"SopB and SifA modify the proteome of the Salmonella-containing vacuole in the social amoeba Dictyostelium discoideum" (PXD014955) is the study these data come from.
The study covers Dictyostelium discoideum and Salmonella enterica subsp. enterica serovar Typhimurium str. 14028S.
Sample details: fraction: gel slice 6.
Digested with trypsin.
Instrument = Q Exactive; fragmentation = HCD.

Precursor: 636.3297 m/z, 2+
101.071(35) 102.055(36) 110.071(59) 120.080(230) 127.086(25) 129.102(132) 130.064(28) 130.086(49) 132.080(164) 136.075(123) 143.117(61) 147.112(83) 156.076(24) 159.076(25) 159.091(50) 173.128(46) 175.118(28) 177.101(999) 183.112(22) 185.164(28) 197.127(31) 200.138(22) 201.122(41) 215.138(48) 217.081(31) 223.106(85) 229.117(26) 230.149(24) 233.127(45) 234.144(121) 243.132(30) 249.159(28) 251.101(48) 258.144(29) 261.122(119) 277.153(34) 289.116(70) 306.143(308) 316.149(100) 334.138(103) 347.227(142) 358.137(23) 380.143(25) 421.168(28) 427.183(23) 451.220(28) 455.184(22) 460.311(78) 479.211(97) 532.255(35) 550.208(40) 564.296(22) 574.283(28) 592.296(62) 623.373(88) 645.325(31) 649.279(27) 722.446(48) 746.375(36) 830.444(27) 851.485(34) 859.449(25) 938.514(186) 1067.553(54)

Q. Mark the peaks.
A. y1 +K = 147.112; y2 +S = 234.144; y3 +L = 347.227; y4 +I = 460.311; y5 +Y = 623.373; y6 +V = 722.446; y7 +E = 851.485; y8 +S = 938.514; y9 +E = 1067.553; b2 +[Carbamidomethyl]-FE = 334.138; b3 +S = 421.168; b4 +E = 550.208; b5 +V = 649.279; y1-H2O = 129.102; y1-NH3 = 130.086; a1 = 177.101; a2 = 306.143; internal LS-CO = 173.128; internal LS-H2O = 183.112; internal LS = 201.122; internal ES = 217.081; internal EV = 229.117; internal YI-CO = 249.159; internal YI = 277.153; internal SEV = 316.149; internal SEVY = 479.211; imm(E) = 102.055; imm(F) = 120.080; imm(Y) = 136.075

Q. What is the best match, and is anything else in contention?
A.
1) [Carbamidomethyl]-FESEVYILSK 0.85

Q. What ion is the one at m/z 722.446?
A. The ion y6 gives the peak at m/z 722.446; it corresponds to the last 6 residues (VYILSK), charge 1+.

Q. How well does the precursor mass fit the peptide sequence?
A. m/z (calc) = 636.3295; error = +0.3 ppm.

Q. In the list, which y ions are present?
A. y1, y2, y3, y4, y5, y6, y7, y8 and y9.

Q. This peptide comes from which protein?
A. Elongation factor Tu (tufA, P0A1H5, Salmonella typhimurium), residues 305 to 314 (shared; other genes: 46).